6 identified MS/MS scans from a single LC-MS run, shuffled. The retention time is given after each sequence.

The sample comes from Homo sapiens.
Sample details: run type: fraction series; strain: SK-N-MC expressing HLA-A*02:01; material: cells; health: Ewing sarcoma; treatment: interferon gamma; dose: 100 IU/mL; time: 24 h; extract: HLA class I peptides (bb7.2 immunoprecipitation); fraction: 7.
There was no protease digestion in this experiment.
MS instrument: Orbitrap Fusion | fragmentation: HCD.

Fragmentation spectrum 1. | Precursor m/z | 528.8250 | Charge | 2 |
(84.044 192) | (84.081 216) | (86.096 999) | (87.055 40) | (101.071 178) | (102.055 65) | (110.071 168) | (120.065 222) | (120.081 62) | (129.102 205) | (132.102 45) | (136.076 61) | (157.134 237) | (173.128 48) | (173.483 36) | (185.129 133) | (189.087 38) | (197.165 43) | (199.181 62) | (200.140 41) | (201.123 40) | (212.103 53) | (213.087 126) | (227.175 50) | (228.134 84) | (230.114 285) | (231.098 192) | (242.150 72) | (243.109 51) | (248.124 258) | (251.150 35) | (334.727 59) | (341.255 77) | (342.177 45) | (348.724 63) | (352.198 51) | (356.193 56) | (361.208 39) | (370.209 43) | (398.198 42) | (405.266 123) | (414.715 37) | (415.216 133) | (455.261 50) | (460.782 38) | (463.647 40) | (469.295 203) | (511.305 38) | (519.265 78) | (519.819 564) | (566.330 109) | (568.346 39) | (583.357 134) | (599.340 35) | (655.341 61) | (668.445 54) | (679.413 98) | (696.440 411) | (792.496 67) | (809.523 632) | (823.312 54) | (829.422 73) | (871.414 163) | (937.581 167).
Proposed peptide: KLVQNIIQT
Posterior probability: 98%
What each peak is:
(84.044 192) [immonium Q-NH3] | (84.081 216) [immonium K-NH3] | (86.096 999) [immonium L/I] | (87.055 40) [immonium N] | (101.071 178) [immonium Q] | (102.055 65) [y1-H2O] | (110.071 168) [?] | (120.065 222) [y1] | (120.081 62) [?] | (129.102 205) [?] | (132.102 45) [?] | (136.076 61) [?] | (157.134 237) [?] | (173.128 48) [?] | (173.483 36) [?] | (185.129 133) [?] | (189.087 38) [?] | (197.165 43) [?] | (199.181 62) [int II-CO] | (200.140 41) [int VQ-CO] | (201.123 40) [?] | (212.103 53) [?] | (213.087 126) [?] | (227.175 50) [int II] | (228.134 84) [int VQ] | (230.114 285) [y2-H2O] | (231.098 192) [y2-NH3] | (242.150 72) [int IQ] | (243.109 51) [int QN] | (248.124 258) [y2] | (251.150 35) [?] | (334.727 59) [?] | (341.255 77) [b3] | (342.177 45) [int VQN] | (348.724 63) [b6^2+] | (352.198 51) [?] | (356.193 56) [int QNI] | (361.208 39) [y3] | (370.209 43) [?] | (398.198 42) [?] | (405.266 123) [b7^2+] | (414.715 37) [?] | (415.216 133) [?] | (455.261 50) [int LVQN] | (460.782 38) [b8-NH3^2+] | (463.647 40) [?] | (469.295 203) [b8^2+] | (511.305 38) [?] | (519.265 78) [?] | (519.819 564) [parent-H2O^2+] | (566.330 109) [b5-NH3] | (568.346 39) [?] | (583.357 134) [b5] | (599.340 35) [?] | (655.341 61) [?] | (668.445 54) [a6] | (679.413 98) [b6-NH3] | (696.440 411) [b6] | (792.496 67) [b7-NH3] | (809.523 632) [b7] | (823.312 54) [?] | (829.422 73) [?] | (871.414 163) [?] | (937.581 167) [b8].
Elution time: 52.4 minutes

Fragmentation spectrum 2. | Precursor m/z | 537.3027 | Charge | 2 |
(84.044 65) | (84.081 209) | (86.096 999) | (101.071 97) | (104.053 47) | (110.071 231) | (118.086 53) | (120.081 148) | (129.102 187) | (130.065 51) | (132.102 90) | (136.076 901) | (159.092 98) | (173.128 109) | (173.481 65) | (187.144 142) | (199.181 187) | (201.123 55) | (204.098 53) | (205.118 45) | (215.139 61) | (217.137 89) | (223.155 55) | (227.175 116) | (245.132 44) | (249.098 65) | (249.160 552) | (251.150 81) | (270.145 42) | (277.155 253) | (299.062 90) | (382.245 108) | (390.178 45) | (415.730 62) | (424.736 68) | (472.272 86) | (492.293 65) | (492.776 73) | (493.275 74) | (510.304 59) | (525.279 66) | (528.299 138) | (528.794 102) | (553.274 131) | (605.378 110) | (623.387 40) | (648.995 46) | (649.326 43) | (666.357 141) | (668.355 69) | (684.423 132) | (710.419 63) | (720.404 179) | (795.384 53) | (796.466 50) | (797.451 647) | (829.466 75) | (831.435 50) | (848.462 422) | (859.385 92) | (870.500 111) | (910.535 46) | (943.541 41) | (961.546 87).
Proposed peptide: YLSSIQHLL
Posterior probability: 99%
What each peak is:
(84.044 65) [immonium Q-NH3] | (84.081 209) [?] | (86.096 999) [immonium L/I] | (101.071 97) [immonium Q] | (104.053 47) [?] | (110.071 231) [immonium H] | (118.086 53) [?] | (120.081 148) [?] | (129.102 187) [?] | (130.065 51) [?] | (132.102 90) [y1] | (136.076 901) [immonium Y] | (159.092 98) [?] | (173.128 109) [int LS-CO] | (173.481 65) [?] | (187.144 142) [?] | (199.181 187) [?] | (201.123 55) [int LS] | (204.098 53) [?] | (205.118 45) [?] | (215.139 61) [?] | (217.137 89) [?] | (223.155 55) [int HL-CO] | (227.175 116) [y2-H2O] | (245.132 44) [?] | (249.098 65) [?] | (249.160 552) [a2] | (251.150 81) [int HL] | (270.145 42) [?] | (277.155 253) [b2] | (299.062 90) [?] | (382.245 108) [y3] | (390.178 45) [?] | (415.730 62) [?] | (424.736 68) [?] | (472.272 86) [?] | (492.293 65) [y4-H2O] | (492.776 73) [?] | (493.275 74) [y4-NH3] | (510.304 59) [y4] | (525.279 66) [?] | (528.299 138) [parent-H2O^2+] | (528.794 102) [parent-NH3^2+] | (553.274 131) [?] | (605.378 110) [?] | (623.387 40) [y5] | (648.995 46) [?] | (649.326 43) [?] | (666.357 141) [?] | (668.355 69) [?] | (684.423 132) [?] | (710.419 63) [y6] | (720.404 179) [?] | (795.384 53) [?] | (796.466 50) [?] | (797.451 647) [y7] | (829.466 75) [?] | (831.435 50) [?] | (848.462 422) [?] | (859.385 92) [?] | (870.500 111) [?] | (910.535 46) [y8] | (943.541 41) [?] | (961.546 87) [?].
Elution time: 74.0 minutes

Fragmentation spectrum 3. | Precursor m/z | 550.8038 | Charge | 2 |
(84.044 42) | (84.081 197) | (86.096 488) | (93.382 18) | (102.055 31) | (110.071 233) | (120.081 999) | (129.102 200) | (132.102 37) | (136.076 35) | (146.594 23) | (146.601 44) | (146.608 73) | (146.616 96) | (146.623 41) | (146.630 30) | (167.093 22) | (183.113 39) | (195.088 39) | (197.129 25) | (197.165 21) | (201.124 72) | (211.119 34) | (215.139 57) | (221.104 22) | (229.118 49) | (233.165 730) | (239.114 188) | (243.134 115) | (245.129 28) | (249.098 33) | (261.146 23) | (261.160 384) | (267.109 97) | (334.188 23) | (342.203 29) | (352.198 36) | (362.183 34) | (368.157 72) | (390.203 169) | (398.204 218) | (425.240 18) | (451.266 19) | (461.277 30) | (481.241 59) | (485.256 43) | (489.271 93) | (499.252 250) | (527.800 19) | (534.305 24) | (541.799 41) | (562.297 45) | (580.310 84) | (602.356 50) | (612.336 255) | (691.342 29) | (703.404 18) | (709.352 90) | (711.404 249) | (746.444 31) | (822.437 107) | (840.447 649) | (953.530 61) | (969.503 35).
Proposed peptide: FLEVITHEL
Posterior probability: 99%
What each peak is:
(84.044 42) [immonium E-H2O] | (84.081 197) [?] | (86.096 488) [immonium L/I] | (93.382 18) [?] | (102.055 31) [immonium E] | (110.071 233) [immonium H] | (120.081 999) [immonium F] | (129.102 200) [?] | (132.102 37) [y1] | (136.076 35) [?] | (146.594 23) [?] | (146.601 44) [?] | (146.608 73) [?] | (146.616 96) [?] | (146.623 41) [?] | (146.630 30) [?] | (167.093 22) [?] | (183.113 39) [?] | (195.088 39) [?] | (197.129 25) [int IT-H2O] | (197.165 21) [?] | (201.124 72) [int EV-CO] | (211.119 34) [int TH-CO] | (215.139 57) [int IT] | (221.104 22) [int TH-H2O] | (229.118 49) [int EV] | (233.165 730) [a2] | (239.114 188) [int TH] | (243.134 115) [y2-H2O] | (245.129 28) [?] | (249.098 33) [int HE-H2O] | (261.146 23) [y2] | (261.160 384) [b2] | (267.109 97) [int HE] | (334.188 23) [int ITH-H2O] | (342.203 29) [int LEV] | (352.198 36) [int ITH] | (362.183 34) [?] | (368.157 72) [int THE] | (390.203 169) [b3] | (398.204 218) [y3] | (425.240 18) [?] | (451.266 19) [int VITH] | (461.277 30) [a4] | (481.241 59) [y4-H2O] | (485.256 43) [b8^2+] | (489.271 93) [b4] | (499.252 250) [y4] | (527.800 19) [?] | (534.305 24) [?] | (541.799 41) [parent-H2O^2+] | (562.297 45) [?] | (580.310 84) [?] | (602.356 50) [b5] | (612.336 255) [y5] | (691.342 29) [?] | (703.404 18) [b6] | (709.352 90) [?] | (711.404 249) [y6] | (746.444 31) [?] | (822.437 107) [?] | (840.447 649) [?] | (953.530 61) [y8] | (969.503 35) [b8].
Elution time: 81.5 minutes

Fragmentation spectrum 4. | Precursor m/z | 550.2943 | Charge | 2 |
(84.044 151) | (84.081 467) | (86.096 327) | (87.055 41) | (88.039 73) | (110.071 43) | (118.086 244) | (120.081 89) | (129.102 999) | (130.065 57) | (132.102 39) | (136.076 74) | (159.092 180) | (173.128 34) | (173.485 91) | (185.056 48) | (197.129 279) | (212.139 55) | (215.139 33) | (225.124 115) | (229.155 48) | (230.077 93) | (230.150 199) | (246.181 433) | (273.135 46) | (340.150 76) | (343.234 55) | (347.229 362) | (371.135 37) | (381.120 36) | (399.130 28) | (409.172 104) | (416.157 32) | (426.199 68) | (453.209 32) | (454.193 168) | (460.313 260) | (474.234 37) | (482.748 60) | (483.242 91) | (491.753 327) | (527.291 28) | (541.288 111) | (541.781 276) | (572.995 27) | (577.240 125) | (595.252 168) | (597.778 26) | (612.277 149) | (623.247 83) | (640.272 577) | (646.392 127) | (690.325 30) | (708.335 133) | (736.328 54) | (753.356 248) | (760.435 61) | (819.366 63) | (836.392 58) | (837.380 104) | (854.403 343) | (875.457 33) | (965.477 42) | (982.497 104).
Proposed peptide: (-17.03)-QLDNWLTKV
Posterior probability: 99%
What each peak is:
(84.044 151) [a1] | (84.081 467) [immonium K-NH3] | (86.096 327) [immonium L/I] | (87.055 41) [immonium N] | (88.039 73) [immonium D] | (110.071 43) [?] | (118.086 244) [y1] | (120.081 89) [?] | (129.102 999) [?] | (130.065 57) [?] | (132.102 39) [?] | (136.076 74) [?] | (159.092 180) [immonium W] | (173.128 34) [?] | (173.485 91) [?] | (185.056 48) [?] | (197.129 279) [a2] | (212.139 55) [int TK-H2O] | (215.139 33) [int LT] | (225.124 115) [b2] | (229.155 48) [y2-NH3] | (230.077 93) [int DN] | (230.150 199) [int TK] | (246.181 433) [y2] | (273.135 46) [?] | (340.150 76) [b3] | (343.234 55) [int LTK] | (347.229 362) [y3] | (371.135 37) [?] | (381.120 36) [?] | (399.130 28) [?] | (409.172 104) [?] | (416.157 32) [int DNW] | (426.199 68) [a4] | (453.209 32) [?] | (454.193 168) [b4] | (460.313 260) [y4] | (474.234 37) [?] | (482.748 60) [b8-H2O^2+] | (483.242 91) [b8-NH3^2+] | (491.753 327) [b8^2+] | (527.291 28) [?] | (541.288 111) [parent-H2O^2+] | (541.781 276) [parent-NH3^2+] | (572.995 27) [?] | (577.240 125) [?] | (595.252 168) [?] | (597.778 26) [?] | (612.277 149) [a5] | (623.247 83) [b5-NH3] | (640.272 577) [b5] | (646.392 127) [y5] | (690.325 30) [?] | (708.335 133) [?] | (736.328 54) [b6-NH3] | (753.356 248) [b6] | (760.435 61) [y6] | (819.366 63) [?] | (836.392 58) [b7-H2O] | (837.380 104) [b7-NH3] | (854.403 343) [b7] | (875.457 33) [y7] | (965.477 42) [b8-NH3] | (982.497 104) [b8].
Elution time: 104.6 minutes

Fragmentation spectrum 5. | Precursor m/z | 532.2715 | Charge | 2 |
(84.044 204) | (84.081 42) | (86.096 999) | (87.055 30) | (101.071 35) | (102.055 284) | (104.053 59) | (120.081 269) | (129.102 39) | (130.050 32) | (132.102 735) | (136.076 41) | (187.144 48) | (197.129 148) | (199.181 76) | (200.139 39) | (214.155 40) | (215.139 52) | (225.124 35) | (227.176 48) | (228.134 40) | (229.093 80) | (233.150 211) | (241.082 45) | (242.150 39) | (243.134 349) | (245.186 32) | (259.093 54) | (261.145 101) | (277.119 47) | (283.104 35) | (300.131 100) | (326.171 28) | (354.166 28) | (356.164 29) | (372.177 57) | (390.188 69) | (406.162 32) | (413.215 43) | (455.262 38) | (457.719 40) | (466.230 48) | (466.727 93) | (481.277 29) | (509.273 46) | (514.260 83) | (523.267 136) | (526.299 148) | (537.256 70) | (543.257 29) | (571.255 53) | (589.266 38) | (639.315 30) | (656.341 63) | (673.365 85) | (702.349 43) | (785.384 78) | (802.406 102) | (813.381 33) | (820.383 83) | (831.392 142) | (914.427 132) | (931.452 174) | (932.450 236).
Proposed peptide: QLMSELETL
Posterior probability: 99%
What each peak is:
(84.044 204) [immonium E-H2O] | (84.081 42) [?] | (86.096 999) [immonium L/I] | (87.055 30) [?] | (101.071 35) [a1] | (102.055 284) [immonium E] | (104.053 59) [immonium M] | (120.081 269) [?] | (129.102 39) [?] | (130.050 32) [?] | (132.102 735) [y1] | (136.076 41) [?] | (187.144 48) [?] | (197.129 148) [?] | (199.181 76) [?] | (200.139 39) [?] | (214.155 40) [a2] | (215.139 52) [y2-H2O] | (225.124 35) [b2-NH3] | (227.176 48) [?] | (228.134 40) [?] | (229.093 80) [?] | (233.150 211) [y2] | (241.082 45) [?] | (242.150 39) [b2] | (243.134 349) [int EL] | (245.186 32) [?] | (259.093 54) [?] | (261.145 101) [?] | (277.119 47) [?] | (283.104 35) [?] | (300.131 100) [?] | (326.171 28) [?] | (354.166 28) [int ELE-H2O] | (356.164 29) [b3-NH3] | (372.177 57) [int ELE] | (390.188 69) [?] | (406.162 32) [?] | (413.215 43) [?] | (455.262 38) [?] | (457.719 40) [?] | (466.230 48) [?] | (466.727 93) [?] | (481.277 29) [?] | (509.273 46) [?] | (514.260 83) [?] | (523.267 136) [parent-H2O^2+] | (526.299 148) [?] | (537.256 70) [?] | (543.257 29) [?] | (571.255 53) [b5-H2O] | (589.266 38) [b5] | (639.315 30) [?] | (656.341 63) [?] | (673.365 85) [?] | (702.349 43) [b6] | (785.384 78) [?] | (802.406 102) [?] | (813.381 33) [b7-H2O] | (820.383 83) [?] | (831.392 142) [b7] | (914.427 132) [b8-H2O] | (931.452 174) [?] | (932.450 236) [?].
Apparently also in the isolation window: LLNNAFEEL [z=2] - 227.176 b2 | 261.145 y2 | 390.188 y3 | 455.262 b4 | 526.299 b5 | 537.256 y4 | 673.365 b6 | 802.406 b7 | 931.452 b8
Elution time: 89.2 minutes

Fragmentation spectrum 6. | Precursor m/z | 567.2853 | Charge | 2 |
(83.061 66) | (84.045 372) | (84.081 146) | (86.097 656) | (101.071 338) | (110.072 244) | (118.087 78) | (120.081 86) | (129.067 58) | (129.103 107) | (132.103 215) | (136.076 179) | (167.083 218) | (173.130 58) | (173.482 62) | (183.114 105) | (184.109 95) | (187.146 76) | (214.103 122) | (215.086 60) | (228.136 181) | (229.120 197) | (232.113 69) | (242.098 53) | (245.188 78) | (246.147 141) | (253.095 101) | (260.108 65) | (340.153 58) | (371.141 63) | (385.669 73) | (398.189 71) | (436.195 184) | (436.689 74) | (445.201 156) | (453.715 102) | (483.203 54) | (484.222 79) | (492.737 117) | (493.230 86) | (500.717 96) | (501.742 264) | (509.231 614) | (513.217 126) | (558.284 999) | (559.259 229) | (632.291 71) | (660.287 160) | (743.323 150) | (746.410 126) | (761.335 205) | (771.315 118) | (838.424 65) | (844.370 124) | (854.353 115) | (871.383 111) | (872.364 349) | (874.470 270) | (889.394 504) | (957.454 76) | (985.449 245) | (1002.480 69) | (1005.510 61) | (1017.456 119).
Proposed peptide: QMQERDTLL
Posterior probability: 99%
What each peak is:
(83.061 66) [?] | (84.045 372) [immonium E-H2O] | (84.081 146) [?] | (86.097 656) [immonium L/I] | (101.071 338) [a1] | (110.072 244) [?] | (118.087 78) [?] | (120.081 86) [?] | (129.067 58) [?] | (129.103 107) [?] | (132.103 215) [y1] | (136.076 179) [?] | (167.083 218) [?] | (173.130 58) [?] | (173.482 62) [?] | (183.114 105) [?] | (184.109 95) [?] | (187.146 76) [?] | (214.103 122) [?] | (215.086 60) [?] | (228.136 181) [?] | (229.120 197) [?] | (232.113 69) [a2] | (242.098 53) [b2-H2O] | (245.188 78) [y2] | (246.147 141) [?] | (253.095 101) [?] | (260.108 65) [b2] | (340.153 58) [?] | (371.141 63) [b3-NH3] | (385.669 73) [b6-H2O^2+] | (398.189 71) [?] | (436.195 184) [b7-H2O^2+] | (436.689 74) [b7-NH3^2+] | (445.201 156) [b7^2+] | (453.715 102) [?] | (483.203 54) [?] | (484.222 79) [?] | (492.737 117) [b8-H2O^2+] | (493.230 86) [b8-NH3^2+] | (500.717 96) [?] | (501.742 264) [b8^2+] | (509.231 614) [?] | (513.217 126) [?] | (558.284 999) [parent-H2O^2+] | (559.259 229) [?] | (632.291 71) [?] | (660.287 160) [?] | (743.323 150) [?] | (746.410 126) [y6] | (761.335 205) [?] | (771.315 118) [b6-NH3] | (838.424 65) [?] | (844.370 124) [?] | (854.353 115) [?] | (871.383 111) [b7-H2O] | (872.364 349) [b7-NH3] | (874.470 270) [y7] | (889.394 504) [b7] | (957.454 76) [?] | (985.449 245) [b8-NH3] | (1002.480 69) [b8] | (1005.510 61) [y8] | (1017.456 119) [?].
Apparently also in the isolation window: M(+15.99)LHDFTQQV [z=2] - 118.087 y1 | 246.147 y2 | 398.189 b3 | 513.217 b4 | 660.287 b5 | 761.335 b6 | 1017.456 b8
Elution time: 46.8 minutes